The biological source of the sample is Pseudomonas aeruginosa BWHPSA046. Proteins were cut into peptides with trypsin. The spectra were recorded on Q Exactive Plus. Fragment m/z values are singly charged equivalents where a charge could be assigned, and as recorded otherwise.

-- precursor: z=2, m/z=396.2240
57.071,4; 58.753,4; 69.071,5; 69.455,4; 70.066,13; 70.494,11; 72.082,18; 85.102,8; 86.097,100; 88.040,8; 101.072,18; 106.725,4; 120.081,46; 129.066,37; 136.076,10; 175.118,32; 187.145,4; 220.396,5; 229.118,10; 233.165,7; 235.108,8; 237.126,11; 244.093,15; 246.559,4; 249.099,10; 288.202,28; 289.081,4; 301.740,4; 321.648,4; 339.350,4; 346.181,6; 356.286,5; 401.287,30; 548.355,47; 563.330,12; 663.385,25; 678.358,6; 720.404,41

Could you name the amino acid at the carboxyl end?
It is arginine (R).

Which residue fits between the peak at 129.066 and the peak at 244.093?
Peak-to-peak difference 115.027; matches aspartate (D), residue mass 115.027.

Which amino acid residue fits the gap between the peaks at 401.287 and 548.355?
The peaks are 147.068 apart, matching phenylalanine (F) with residue mass 147.068.

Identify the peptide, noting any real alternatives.
AGDFIIR
Confidence: confident
Other contenders: none found

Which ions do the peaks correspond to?
86.097	immonium L/I
88.040	immonium D
101.072	a2
120.081	immonium F
129.066	b2
175.118	y1
244.093	b3
288.202	y2
401.287	y3
548.355	y4
663.385	y5
720.404	y6

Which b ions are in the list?
b2 and b3.

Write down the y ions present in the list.
y1, y2, y3, y4, y5 and y6.